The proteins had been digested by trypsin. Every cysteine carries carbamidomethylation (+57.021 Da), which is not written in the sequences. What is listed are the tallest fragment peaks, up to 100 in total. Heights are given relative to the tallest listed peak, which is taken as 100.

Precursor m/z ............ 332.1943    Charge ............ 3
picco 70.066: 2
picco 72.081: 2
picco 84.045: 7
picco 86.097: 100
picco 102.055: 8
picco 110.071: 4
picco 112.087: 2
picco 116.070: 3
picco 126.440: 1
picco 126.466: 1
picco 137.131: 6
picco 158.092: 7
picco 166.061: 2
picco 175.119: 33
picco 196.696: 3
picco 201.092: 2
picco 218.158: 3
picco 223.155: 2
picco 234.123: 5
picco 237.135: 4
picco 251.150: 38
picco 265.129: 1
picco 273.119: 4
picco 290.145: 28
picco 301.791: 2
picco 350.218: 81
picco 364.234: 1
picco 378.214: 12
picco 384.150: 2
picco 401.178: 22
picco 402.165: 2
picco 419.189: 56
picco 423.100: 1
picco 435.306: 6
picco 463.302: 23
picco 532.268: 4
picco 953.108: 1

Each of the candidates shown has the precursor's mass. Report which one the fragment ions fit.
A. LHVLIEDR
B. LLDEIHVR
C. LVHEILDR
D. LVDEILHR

A, i.e. LHVLIEDR. Count of matched b and y ions: 7 for A, 1 for B, 3 for C and 1 for D.

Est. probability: 99%
Peak identities:
ion	m/z
imm L/I	86.10
b(3)	350.22
y(3)	419.19
b(2)	251.15
y(1)	175.12
y(2)	290.15
b(4)	463.30
y(3)-H2O	401.18
imm E	102.06
imm E-H2O	84.05
y(1)-NH3	158.09
a(4)	435.31
y(4)	532.27
imm H	110.07
y(2)-NH3	273.12
internal HV	237.14
y(3)-H2O++	201.09
imm R-NH3	112.09
imm V	72.08
y(3)-NH3	402.17
a(2)	223.16